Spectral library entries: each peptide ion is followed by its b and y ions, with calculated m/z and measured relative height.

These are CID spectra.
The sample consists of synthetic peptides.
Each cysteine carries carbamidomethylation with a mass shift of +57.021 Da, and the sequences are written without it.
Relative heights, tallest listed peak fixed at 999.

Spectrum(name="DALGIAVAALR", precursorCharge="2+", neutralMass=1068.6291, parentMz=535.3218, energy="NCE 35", data=[(600.383,999,"y6"),(470.261,644,"b5"),(770.488,451,"y8"),(359.240,387,"y3"),(430.277,387,"y4"),(711.404,354,"b8"),(442.290,290,"y9++"),(640.366,290,"b7"),(529.346,258,"y5"),(782.441,193,"b9"),(187.071,161,"b2"),(288.203,161,"y2"),(300.155,161,"b3"),(713.467,161,"y7"),(357.177,129,"b4"),(895.525,97,"b10"),(175.119,64,"y1"),(541.298,64,"b6"),(883.572,64,"y9")])

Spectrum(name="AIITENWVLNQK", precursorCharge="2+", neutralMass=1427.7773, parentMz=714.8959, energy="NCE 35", data=[(389.214,999,"y3"),(622.835,929,"y10++"),(502.298,759,"y4"),(1040.578,719,"b9"),(1131.579,589,"y9"),(901.489,480,"y7"),(601.367,410,"y5"),(927.493,400,"b8"),(1030.532,260,"y8"),(787.446,220,"y6"),(1154.620,210,"b10"),(828.425,170,"b7"),(1244.663,130,"y10"),(275.171,120,"y2"),(566.293,110,"y9++"),(298.213,100,"b3"),(642.346,100,"b6"),(528.303,90,"b5"),(1282.679,90,"b11"),(399.260,70,"b4"),(679.377,30,"y11++")])

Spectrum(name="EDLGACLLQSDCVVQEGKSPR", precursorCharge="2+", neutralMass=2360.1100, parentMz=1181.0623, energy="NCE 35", data=[(1059.028,999,"y19++"),(1159.589,500,"y10"),(1361.648,470,"y12"),(1362.566,370,"b12"),(1489.706,310,"y13"),(801.421,300,"y7"),(544.320,240,"y5"),(900.490,240,"y8"),(1602.790,200,"y14"),(1274.616,170,"y11"),(938.456,140,"y16++"),(673.363,130,"y6"),(1002.485,130,"y18++"),(1000.477,90,"b9"),(1116.541,90,"y20++"),(872.418,80,"b8"),(999.558,80,"y9"),(359.204,60,"y3"),(759.334,60,"b7"),(1715.875,60,"y15"),(858.441,40,"y15++"),(973.975,40,"y17++"),(1001.964,40,"b18++"),(1202.536,40,"b11"),(1560.703,40,"b14"),(487.299,30,"y4"),(1461.635,30,"b13"),(1817.804,30,"b16"),(1875.905,30,"y16"),(486.219,20,"b5"),(646.250,20,"b6"),(1087.509,20,"b10"),(1688.762,20,"b15")])

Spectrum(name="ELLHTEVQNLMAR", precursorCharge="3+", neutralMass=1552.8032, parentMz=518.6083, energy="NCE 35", data=[(377.197,999,"y3"),(604.324,589,"y5"),(589.314,340,"b10++"),(490.281,270,"y4"),(366.695,190,"y6++"),(475.751,190,"b8++"),(532.772,180,"b9++"),(246.156,150,"y2"),(411.721,110,"b7++"),(732.382,110,"y6"),(302.665,90,"y5++"),(656.346,90,"y11++"),(416.229,70,"y7++"),(654.834,60,"b11++"),(822.436,50,"b7"),(599.803,40,"y10++"),(243.134,30,"b2"),(950.494,30,"b8"),(175.119,20,"y1"),(723.367,20,"b6"),(1064.537,20,"b9"),(247.142,10,"b4++"),(690.353,10,"b12++")])

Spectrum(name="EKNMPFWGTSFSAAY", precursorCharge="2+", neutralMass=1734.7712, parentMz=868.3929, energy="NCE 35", data=[(777.856,999,"b14++"),(1233.557,919,"y11"),(803.357,569,"y8"),(989.436,490,"y9"),(933.429,460,"b7"),(747.349,260,"b6"),(503.228,230,"b4"),(645.288,220,"y6"),(742.337,220,"b13++"),(990.450,210,"b8"),(1091.498,190,"b9"),(1325.598,170,"b11"),(746.336,100,"y7"),(1178.530,90,"b10"),(1412.630,90,"b12"),(1483.667,90,"b13"),(1478.641,80,"y13"),(411.187,70,"y4"),(1136.505,70,"y10"),(558.256,60,"y5"),(253.118,50,"y2"),(589.769,40,"b10++"),(706.819,40,"b12++"),(1364.598,40,"y12"),(467.218,30,"b7++"),(600.281,30,"b5"),(324.155,20,"y3"),(372.188,20,"b3"),(663.303,20,"b11++"),(1554.705,20,"b14"),(258.145,10,"b2"),(495.729,10,"b8++")])

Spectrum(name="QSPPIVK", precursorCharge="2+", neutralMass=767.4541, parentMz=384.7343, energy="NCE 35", data=[(277.189,999,"y5++"),(456.318,649,"y4"),(553.371,529,"y5"),(246.181,290,"y2"),(147.113,250,"y1"),(359.265,190,"y3"),(216.098,110,"b2"),(320.705,80,"y6++"),(228.663,20,"y4++"),(622.356,20,"b6"),(640.403,20,"y6"),(313.151,10,"b3")])

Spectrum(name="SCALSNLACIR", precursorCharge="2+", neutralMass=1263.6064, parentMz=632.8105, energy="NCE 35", data=[(519.223,999,"b5"),(833.430,999,"y7"),(448.234,726,"y3"),(746.350,636,"b7"),(1017.551,454,"y9"),(319.107,363,"b3"),(946.514,363,"y8"),(1090.502,363,"b10"),(288.203,272,"y2"),(432.191,272,"b4"),(977.418,272,"b9"),(248.070,182,"b2"),(817.387,182,"b8")])

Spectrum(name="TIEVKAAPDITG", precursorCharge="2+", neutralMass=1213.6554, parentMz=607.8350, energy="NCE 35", data=[(713.419,999,"b7"),(502.251,929,"y5"),(570.319,360,"b11++"),(1038.583,320,"b10"),(571.345,270,"b5"),(1000.531,250,"y10"),(519.795,190,"b10++"),(573.288,70,"y6"),(772.420,70,"y8"),(443.250,60,"b4"),(642.382,60,"b6"),(871.488,60,"y9"),(925.499,60,"b9"),(215.139,50,"b2"),(644.325,50,"y7"),(344.182,40,"b3"),(500.769,40,"y10++"),(177.087,30,"y2"),(463.253,20,"b9++"),(557.311,20,"y11++"),(810.472,20,"b8")])

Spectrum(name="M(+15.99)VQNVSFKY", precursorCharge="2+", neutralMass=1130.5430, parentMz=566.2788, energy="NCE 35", data=[(544.277,999,"y4"),(588.281,789,"b5"),(822.381,649,"b7"),(885.446,559,"y7"),(310.176,480,"y2"),(757.388,330,"y6"),(457.245,280,"y3"),(475.742,260,"b8++"),(675.313,200,"b6"),(247.111,190,"b2"),(950.476,180,"b8"),(375.170,160,"b3"),(643.345,130,"y5"),(182.081,120,"y1"),(489.213,110,"b4"),(443.227,30,"y7++"),(492.761,30,"y8++"),(984.515,20,"y8")])

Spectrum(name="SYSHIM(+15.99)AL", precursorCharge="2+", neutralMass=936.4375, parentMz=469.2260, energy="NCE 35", data=[(735.313,999,"b6"),(806.350,949,"b7"),(687.349,909,"y6"),(403.679,789,"b7++"),(203.139,470,"y2"),(251.103,210,"b2"),(588.278,140,"b5"),(350.174,130,"y3"),(368.160,100,"b6++"),(338.135,80,"b3"),(425.710,60,"y7++"),(463.258,60,"y4"),(600.317,30,"y5"),(475.194,10,"b4")])

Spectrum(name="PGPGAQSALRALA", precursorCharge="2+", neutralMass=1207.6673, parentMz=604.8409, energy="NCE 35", data=[(527.804,999,"y11++"),(560.317,779,"b12++"),(503.775,350,"b11++"),(701.430,300,"y7"),(829.489,220,"y8"),(468.257,200,"b10++"),(595.283,200,"b7"),(556.315,170,"y12++"),(543.361,120,"y5"),(380.193,100,"b5"),(430.277,90,"y4"),(508.251,90,"b6"),(614.398,90,"y6"),(900.526,90,"y9"),(779.405,80,"b9"),(957.548,60,"y10"),(1054.600,60,"y11"),(666.321,50,"b8"),(1111.622,50,"y12"),(309.156,30,"b4"),(479.277,20,"y10++"),(935.506,20,"b10"),(1006.543,20,"b11"),(450.767,10,"y9++")])

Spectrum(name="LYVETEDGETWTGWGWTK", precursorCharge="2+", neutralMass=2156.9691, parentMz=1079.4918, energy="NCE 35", data=[(734.362,999,"y6"),(835.410,929,"y7"),(491.261,899,"y4"),(1122.537,879,"y9"),(1424.622,759,"b12"),(1021.489,749,"y8"),(1022.950,669,"y17++"),(1423.628,629,"y12"),(1308.601,539,"y11"),(1036.447,519,"b9"),(1667.722,500,"b14"),(735.356,490,"b6"),(941.418,430,"y16++"),(850.383,350,"b7"),(1653.718,340,"y14"),(1137.495,320,"b10"),(1552.670,250,"y13"),(1323.574,210,"b11"),(677.341,200,"y5"),(1251.579,160,"y10"),(907.404,140,"b8"),(1782.761,140,"y15"),(434.240,130,"y3"),(505.266,120,"b4"),(1910.823,100,"b16"),(376.223,90,"b3"),(1481.643,90,"b13"),(1724.744,80,"b15"),(891.884,60,"y15++"),(606.313,50,"b5"),(776.839,40,"y13++"),(827.363,40,"y14++"),(561.772,30,"y9++"),(626.293,10,"y10++"),(1881.829,10,"y16")])

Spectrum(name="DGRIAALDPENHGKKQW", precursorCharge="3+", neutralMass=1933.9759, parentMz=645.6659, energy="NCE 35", data=[(562.286,999,"y9++"),(812.426,939,"b8"),(697.399,100,"b7"),(449.238,50,"y7++"),(737.873,50,"b14++"),(461.251,40,"y3"),(801.921,40,"b15++"),(442.241,30,"b4"),(783.426,30,"y6"),(1038.521,30,"b10"),(392.217,20,"y6++"),(584.315,20,"b6"),(589.346,20,"y4"),(865.950,20,"b16++"),(897.469,20,"y7"),(333.156,10,"y2"),(747.378,10,"y13++"),(803.920,10,"y14++"),(1152.564,10,"b11")])